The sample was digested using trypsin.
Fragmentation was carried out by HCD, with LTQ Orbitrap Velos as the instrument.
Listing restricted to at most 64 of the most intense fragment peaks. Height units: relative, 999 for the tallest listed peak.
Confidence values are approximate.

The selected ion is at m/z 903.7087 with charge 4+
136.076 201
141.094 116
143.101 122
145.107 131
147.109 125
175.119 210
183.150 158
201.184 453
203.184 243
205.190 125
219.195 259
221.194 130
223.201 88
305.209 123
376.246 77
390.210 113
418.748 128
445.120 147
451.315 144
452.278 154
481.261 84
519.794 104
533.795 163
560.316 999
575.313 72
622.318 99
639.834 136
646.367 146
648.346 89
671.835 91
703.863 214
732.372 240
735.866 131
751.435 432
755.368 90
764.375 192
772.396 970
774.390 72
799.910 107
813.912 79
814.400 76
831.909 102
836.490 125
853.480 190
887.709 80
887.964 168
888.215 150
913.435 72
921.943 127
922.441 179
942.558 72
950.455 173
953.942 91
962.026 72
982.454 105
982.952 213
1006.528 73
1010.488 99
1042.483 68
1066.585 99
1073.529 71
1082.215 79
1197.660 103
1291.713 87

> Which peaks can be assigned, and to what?
mz,ion
136.08,imm Y
175.12,y(1)+
305.21,cleaved tag
390.21,y(3)+
418.75,b(4)++
452.28,b(1)+
533.80,b(6)++
560.32,y(5)+
646.37,y(9)++
671.84,b(8)++
735.87,b(9)++
751.44,y(11)++
755.37,y(7)-NH3+
764.38,b(10)++
772.40,y(7)+
836.49,b(4)+
853.48,y(13)++
887.71,precursor-CH4SO++++
887.96,precursor-CH4SO++++ 13C
888.22,precursor-CH4SO++++ 13C2
942.56,int. PISK[+304.2054]PD
953.94,b(13)++
982.45,b(14)++
982.95,b(14)++ 13C
1066.59,b(6)+

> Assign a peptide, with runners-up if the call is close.
#1 [+304.2054]-FLRDTEM[+15.9949]EQGYTDGFPISK[+304.2054]PDGISQR (prob. 0.99)

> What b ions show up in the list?
b1, b4, b6, b8, b9, b10, b13 and b14.

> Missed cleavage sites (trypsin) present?
Yes, 1: after R3.

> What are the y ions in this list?
y1, y3, y5, y7, y9, y11 and y13.